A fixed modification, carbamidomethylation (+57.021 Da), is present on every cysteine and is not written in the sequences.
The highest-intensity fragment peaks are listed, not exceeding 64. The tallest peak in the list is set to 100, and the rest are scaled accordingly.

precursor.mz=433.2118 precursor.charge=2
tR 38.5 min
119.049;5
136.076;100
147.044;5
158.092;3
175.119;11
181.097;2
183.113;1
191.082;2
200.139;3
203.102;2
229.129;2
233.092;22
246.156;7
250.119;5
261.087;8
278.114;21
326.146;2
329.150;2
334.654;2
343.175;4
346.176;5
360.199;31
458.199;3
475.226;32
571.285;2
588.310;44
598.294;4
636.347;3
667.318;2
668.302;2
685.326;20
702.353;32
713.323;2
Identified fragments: 136.076 immonium Y; 158.092 y1-NH3; 175.119 y1; 229.129 y2-NH3; 246.156 y2; 250.119 a2; 261.087 b2-NH3; 278.114 b2; 343.175 y3-NH3; 360.199 y3; 458.199 y4-NH3; 475.226 y4; 571.285 y5-NH3; 588.310 y5; 685.326 y6-NH3; 702.353 y6
Proposed sequence: YNIDNAR (prob. 99%)
Modifications: none | Formula: C36H56N12O13 | Precursor mass error: +0.1 ppm | Matched intensity: 83% | Cleavages seen: 6 of 6 | Protein: Cytochrome D ubiquinol oxidase subunit I (NAMH_0093, B9L7C2) | Position in protein: 163-169 | Order taken from the database: none

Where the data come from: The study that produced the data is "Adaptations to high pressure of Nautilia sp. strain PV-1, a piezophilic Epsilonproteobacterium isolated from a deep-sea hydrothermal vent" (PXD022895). Organism: Nautilia sp. PV-1. Experimental condition: strain: PV-1; material: cells; genome: NZ_CP026530. Digestion of the proteins employed trypsin. Acquisition instrument: Q Exactive HF.